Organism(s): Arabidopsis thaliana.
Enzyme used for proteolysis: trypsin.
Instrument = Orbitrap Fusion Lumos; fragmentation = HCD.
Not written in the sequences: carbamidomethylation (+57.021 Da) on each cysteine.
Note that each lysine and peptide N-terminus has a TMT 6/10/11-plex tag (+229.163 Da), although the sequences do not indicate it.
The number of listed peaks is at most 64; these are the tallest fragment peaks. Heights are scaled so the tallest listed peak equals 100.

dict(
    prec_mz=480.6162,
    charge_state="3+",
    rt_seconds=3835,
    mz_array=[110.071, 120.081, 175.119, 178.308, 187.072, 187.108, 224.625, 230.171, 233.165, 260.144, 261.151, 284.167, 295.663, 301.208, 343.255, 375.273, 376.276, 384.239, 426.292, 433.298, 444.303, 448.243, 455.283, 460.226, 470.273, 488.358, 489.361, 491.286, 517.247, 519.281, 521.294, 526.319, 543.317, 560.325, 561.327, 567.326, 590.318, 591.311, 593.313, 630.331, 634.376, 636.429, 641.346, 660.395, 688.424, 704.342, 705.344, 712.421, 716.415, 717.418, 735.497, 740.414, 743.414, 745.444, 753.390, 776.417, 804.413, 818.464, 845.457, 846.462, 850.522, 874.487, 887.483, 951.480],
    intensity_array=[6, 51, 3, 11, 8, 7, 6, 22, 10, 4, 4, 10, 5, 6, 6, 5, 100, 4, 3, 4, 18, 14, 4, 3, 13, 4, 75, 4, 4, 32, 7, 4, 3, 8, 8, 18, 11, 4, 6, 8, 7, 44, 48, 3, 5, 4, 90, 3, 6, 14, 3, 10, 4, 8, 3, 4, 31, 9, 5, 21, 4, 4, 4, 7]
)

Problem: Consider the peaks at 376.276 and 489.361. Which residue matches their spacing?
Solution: That is a gap of 113.085, so it matches leucine or isoleucine (L/I) (residue mass 113.084).

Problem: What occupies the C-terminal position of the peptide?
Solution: Lysine, i.e. K.

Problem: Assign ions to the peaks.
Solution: F immonium = 120.081; internal AD = 187.072; cleaved tag = 230.171; b1 = 301.208; y1 = 376.276; b2 = 448.243; b3-CH4SO = 455.283; y2 = 489.361; a3 = 491.286; b3 = 519.281; b4-CH4SO = 526.319; b4 = 590.318; y3 = 636.429; b5-CH4SO = 641.346; b5 = 705.344; y4 = 735.497; b6-CH4SO = 740.414; a6 = 776.417; b6 = 804.413; y5 = 850.522; b7-CH4SO = 887.483; b7 = 951.480

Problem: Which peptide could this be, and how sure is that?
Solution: AM(ox)AADVFIK, probability 99%

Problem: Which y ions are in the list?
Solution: y1, y2, y3, y4 and y5.

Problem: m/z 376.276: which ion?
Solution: Ion: y1. m/z: 376.276. Corresponds to the last residue (K), charge 1+.

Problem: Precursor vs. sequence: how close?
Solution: That is an error of +0.6 ppm, since the calculated m/z is 480.6159.